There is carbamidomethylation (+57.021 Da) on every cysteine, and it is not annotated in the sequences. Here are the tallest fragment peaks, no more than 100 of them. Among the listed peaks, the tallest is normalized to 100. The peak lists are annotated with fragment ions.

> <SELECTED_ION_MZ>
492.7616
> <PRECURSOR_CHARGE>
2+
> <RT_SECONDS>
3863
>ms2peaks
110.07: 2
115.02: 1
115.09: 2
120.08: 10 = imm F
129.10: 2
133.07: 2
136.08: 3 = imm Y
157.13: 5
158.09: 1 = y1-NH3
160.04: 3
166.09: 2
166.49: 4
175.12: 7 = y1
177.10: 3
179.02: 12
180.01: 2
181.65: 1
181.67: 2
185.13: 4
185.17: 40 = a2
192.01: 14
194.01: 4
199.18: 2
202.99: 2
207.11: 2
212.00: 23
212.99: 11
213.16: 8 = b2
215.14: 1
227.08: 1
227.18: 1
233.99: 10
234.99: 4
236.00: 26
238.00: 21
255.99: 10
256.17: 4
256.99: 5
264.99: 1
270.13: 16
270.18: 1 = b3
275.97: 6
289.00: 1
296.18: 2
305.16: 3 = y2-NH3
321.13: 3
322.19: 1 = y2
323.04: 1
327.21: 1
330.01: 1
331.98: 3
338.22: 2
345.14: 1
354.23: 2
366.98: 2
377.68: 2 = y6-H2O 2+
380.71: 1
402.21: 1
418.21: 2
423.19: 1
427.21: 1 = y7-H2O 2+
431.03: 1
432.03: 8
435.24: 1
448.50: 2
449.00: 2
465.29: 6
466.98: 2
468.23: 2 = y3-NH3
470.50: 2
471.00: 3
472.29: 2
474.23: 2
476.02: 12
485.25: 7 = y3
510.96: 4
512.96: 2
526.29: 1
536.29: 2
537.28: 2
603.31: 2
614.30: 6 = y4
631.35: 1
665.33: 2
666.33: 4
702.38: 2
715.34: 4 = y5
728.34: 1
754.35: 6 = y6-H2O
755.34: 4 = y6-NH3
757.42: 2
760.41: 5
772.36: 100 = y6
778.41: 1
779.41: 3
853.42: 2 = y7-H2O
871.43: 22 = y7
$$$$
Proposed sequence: IVGTEYFR (confidence 99%)
Chemical formula: C46H69N11O13 | Precursor error: +1.0 ppm | Matched intensity: 43% | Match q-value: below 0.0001 | Protein: Protein Rv2250A (Rv2250A, L0TBY6) | Residues: 70-77 | Order not shown by the fragments: none

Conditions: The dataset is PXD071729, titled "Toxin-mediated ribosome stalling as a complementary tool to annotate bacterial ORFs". Species of origin: Mycobacterium tuberculosis H37Rv. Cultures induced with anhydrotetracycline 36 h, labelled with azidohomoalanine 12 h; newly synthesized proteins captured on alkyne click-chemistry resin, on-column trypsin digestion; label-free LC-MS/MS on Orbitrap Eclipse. Protease used: trypsin. Instrument: Orbitrap Eclipse.